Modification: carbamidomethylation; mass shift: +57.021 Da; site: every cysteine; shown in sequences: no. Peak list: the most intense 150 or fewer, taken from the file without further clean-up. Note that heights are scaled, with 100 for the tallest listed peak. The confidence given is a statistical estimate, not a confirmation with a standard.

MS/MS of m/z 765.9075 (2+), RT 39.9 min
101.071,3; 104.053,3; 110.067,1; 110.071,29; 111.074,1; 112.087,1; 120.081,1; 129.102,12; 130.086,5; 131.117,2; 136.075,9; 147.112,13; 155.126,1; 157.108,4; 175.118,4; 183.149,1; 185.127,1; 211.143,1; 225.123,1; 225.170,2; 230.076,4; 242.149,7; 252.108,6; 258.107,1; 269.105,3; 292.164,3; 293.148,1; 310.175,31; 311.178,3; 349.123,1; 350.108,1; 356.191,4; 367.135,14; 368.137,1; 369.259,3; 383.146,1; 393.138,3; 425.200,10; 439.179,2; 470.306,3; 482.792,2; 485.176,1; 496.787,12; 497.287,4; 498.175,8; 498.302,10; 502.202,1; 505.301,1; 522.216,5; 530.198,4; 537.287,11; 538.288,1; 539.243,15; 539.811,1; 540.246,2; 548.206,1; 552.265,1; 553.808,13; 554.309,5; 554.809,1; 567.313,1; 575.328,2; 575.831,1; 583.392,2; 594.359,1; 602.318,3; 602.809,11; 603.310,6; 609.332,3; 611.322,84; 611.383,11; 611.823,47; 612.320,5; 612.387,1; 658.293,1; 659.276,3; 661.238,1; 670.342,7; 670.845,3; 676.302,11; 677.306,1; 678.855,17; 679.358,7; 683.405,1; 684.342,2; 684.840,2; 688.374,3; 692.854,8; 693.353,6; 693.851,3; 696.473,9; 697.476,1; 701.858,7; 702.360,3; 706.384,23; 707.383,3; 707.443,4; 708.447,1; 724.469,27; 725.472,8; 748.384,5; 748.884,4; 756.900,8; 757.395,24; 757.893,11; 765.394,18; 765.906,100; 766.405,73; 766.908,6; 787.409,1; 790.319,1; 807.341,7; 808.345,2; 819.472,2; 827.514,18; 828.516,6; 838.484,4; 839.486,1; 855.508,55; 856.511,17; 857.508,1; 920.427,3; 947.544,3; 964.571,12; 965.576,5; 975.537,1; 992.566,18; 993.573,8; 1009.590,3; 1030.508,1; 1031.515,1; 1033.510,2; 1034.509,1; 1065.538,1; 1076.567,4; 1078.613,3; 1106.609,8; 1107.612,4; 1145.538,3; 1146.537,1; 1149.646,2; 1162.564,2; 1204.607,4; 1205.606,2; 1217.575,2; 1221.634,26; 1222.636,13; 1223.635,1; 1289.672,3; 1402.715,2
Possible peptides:
1. RLVELLMHNDYK (firm)
Monoisotopic mass: 1529.8024 Da | Share of listed intensity explained: 85% | Neutral mass: 1529.800 Da | Stretches of unproven order: R1-V3
Fragment annotation:
104.053,imm. M
110.071,imm. H
111.074,imm. H M+1
112.087,imm. R-NH3
129.102,y1-H2O
130.086,y1-NH3
136.075,imm. Y
147.112,y1
230.076,int. ND
252.108,int. HN
269.105,int. MH
292.164,y2-H2O
293.148,y2-NH3
310.175,y2
311.178,y2 M+1
367.135,int. HND
368.137,int. HND M+1
369.259,b3
383.146,int. MHN
393.138,int. NDY
425.200,y3
470.306,a4
496.787,b8++
497.287,b8++ M+1
498.175,int. MHND
498.302,b4
522.216,y4-NH3
530.198,int. HNDY
539.243,y4
540.246,y4 M+1
553.808,b9++
554.309,b9++ M+1
554.809,b9++ M+2
583.392,a5
594.359,b5-NH3
602.318,b10-H2O++
602.809,b10-NH3++
603.310,b10-NH3++ M+1
611.322,b10++
611.383,b5
611.823,b10++ M+1
612.320,b10++ M+2
612.387,b5 M+1
658.293,y5-H2O
659.276,y5-NH3
676.302,y5
677.306,y5 M+1
678.855,y11-H2O++
679.358,y11-H2O++ M+1
684.342,b11-NH3++
684.840,b11-NH3++ M+1
692.854,b11++
693.353,b11++ M+1
693.851,b11++ M+2
696.473,a6
697.476,a6 M+1
707.443,b6-NH3
708.447,b6-NH3 M+1
724.469,b6
725.472,b6 M+1
756.900,precursor-H2O++
757.395,precursor-NH3++
757.893,precursor-NH3++ M+1
765.906,precursor++
766.405,precursor++ M+1
766.908,precursor++ M+2
790.319,y6-NH3
807.341,y6
808.345,y6 M+1
827.514,a7
828.516,a7 M+1
838.484,b7-NH3
839.486,b7-NH3 M+1
855.508,b7
856.511,b7 M+1
857.508,b7 M+2
920.427,y7
964.571,a8
965.576,a8 M+1
975.537,b8-NH3
992.566,b8
993.573,b8 M+1
1033.510,y8
1034.509,y8 M+1
1078.613,a9
1106.609,b9
1107.612,b9 M+1
1204.607,b10-NH3
1205.606,b10-NH3 M+1
1221.634,b10
1222.636,b10 M+1
1223.635,b10 M+2

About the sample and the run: The analysed material came from Homo sapiens. Recorded for this sample: strain: HEK293; material: cells; extract: total proteome; method: SILAC labelling; fraction: 11. Proteolysis was carried out with trypsin. Fragmentation was carried out by HCD.